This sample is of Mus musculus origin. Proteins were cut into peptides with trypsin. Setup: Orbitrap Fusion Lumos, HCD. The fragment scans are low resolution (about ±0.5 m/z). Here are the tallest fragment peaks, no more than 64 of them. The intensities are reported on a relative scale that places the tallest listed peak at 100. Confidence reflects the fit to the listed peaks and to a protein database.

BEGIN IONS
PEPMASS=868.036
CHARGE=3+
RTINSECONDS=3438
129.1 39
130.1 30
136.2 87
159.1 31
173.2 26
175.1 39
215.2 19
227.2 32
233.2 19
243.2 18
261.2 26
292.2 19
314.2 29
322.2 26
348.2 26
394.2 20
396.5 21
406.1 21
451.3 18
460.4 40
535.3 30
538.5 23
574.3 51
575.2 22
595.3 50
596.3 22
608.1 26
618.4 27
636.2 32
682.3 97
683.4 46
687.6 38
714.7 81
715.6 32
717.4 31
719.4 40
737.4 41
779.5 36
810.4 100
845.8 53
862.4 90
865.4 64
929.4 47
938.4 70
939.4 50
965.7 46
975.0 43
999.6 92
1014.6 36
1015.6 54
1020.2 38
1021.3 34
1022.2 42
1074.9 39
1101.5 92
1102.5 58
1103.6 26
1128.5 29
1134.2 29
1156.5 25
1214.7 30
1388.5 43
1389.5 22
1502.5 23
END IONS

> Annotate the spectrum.
y1 (175.1), y2 (322.2), y3 (451.3), y5 (595.3), y6 (682.3), y7 (810.4), y7++ (406.1), y8 (938.4), y9 (1101.5), y10++ (608.1), y19++ (1128.5), b2 (261.2), b3 (348.2), b5 (574.3), b8 (929.4), b12 (1388.5), b2-H2O (243.2), a2 (233.2), b21++ or y10 (1214.7), Y immonium (136.2), b5 isotope (575.2), y5 isotope (596.3), y6 isotope (683.4), y8 isotope (939.4), y9 isotope (1102.5), b12 isotope (1389.5)

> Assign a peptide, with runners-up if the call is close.
MESPEPEESQDEIYQQSGSEFR
Reliability: 99%
Runners-up: none

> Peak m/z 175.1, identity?
m/z 175.1 = y1; the last residue (R), charge 1+.

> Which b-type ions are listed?
b2, b3, b5, b8 and b12.